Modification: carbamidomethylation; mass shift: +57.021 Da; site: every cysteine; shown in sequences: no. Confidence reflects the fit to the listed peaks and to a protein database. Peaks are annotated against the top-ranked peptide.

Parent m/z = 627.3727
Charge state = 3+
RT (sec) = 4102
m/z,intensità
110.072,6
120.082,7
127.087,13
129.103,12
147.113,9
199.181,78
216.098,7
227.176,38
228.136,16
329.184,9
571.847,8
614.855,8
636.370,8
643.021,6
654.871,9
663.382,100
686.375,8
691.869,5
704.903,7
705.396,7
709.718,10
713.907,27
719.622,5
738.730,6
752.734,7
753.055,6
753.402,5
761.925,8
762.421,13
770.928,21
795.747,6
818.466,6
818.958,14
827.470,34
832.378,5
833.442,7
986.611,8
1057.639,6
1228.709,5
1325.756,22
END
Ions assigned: 147.11 is y1+ +K, 986.61 is y8+, 1057.64 is y9+ +A, 1228.71 is y11+ +GN, 614.86 is y11++, 1325.76 is y12+ +P, 663.38 is y12++, 713.91 is y13++ +T, 770.93 is y14++ +N, 827.47 is y15++ +L, 227.18 is b2+ +LI, 129.10 is y1-H2O+, 654.87 is y12-NH3++, 704.90 is y13-H2O++, 705.40 is y13-NH3++, 761.93 is y14-H2O++, 762.42 is y14-NH3++, 818.47 is y15-H2O++, 818.96 is y15-NH3++, 199.18 is a2+, 216.10 is int(NT), 228.14 is int(LN), 329.18 is int(LNT)
What it could be:
  LILNTPGNAQELRITVK (very high)
PTMs: none | Elemental formula: C83H146N24O25 | Bond coverage: 8 of 16 | Residues whose order the peaks leave open: G7-N8, Q10-V16

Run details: The study's record names Anolis carolinensis and Pogona vitticeps. Experimental condition: material: back skin. The peptides result from digestion with trypsin. How were the spectra acquired? On Orbitrap Exploris 480, using HCD.